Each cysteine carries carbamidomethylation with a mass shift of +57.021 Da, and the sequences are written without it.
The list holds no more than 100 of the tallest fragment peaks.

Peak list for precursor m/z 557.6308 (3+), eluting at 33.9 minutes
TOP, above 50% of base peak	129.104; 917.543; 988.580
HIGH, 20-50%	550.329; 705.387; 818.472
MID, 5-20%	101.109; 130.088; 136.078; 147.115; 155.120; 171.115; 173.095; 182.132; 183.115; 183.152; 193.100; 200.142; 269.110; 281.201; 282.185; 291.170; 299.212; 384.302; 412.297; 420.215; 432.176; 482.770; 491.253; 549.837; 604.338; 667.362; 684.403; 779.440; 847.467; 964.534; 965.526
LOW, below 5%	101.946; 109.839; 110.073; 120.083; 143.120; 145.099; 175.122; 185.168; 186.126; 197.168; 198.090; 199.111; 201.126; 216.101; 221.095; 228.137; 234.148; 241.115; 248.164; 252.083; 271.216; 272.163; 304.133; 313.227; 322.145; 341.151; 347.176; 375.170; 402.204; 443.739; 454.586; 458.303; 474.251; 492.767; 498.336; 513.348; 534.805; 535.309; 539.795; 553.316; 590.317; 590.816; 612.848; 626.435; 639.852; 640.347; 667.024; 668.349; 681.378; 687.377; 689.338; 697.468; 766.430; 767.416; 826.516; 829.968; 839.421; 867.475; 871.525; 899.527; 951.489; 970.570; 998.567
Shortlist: {"GYTAVTNPTVNSYKR": "high, 90%"}
Modified residues: none | Monoisotopic mass: 1669.8424 Da | Precursor mass error: +16.8 ppm | Cleavages seen: 11 of 14 | Neutral mass: 1669.871 Da | Order not fixed by the main ion series: G1-Y2, S12-K14
Explained peaks:
- 101.109: immonium K
- 136.078: immonium Y
- 175.122: y1
- 193.100: a2
- 221.095: b2
- 304.133: b3-H2O
- 322.145: b3
- 375.170: b4-H2O
- 482.770: y8^2
- 535.309: y4-H2O
- 539.795: y9^2
- 553.316: y4
- 590.317: y10^2
- 590.816: y10^2 13C
- 639.852: y11^2
- 667.362: y5
- 689.338: b7-H2O
- 766.430: y6
- 867.475: y7
- 964.534: y8

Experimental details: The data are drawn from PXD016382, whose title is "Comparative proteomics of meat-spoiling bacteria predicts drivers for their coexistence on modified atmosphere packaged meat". The sample: material: bacterial cells; medium: meat simulation medium; time: exponential growth phase. Proteins were proteolysed with trypsin. How were the spectra acquired? On Q Exactive HF-X, using HCD.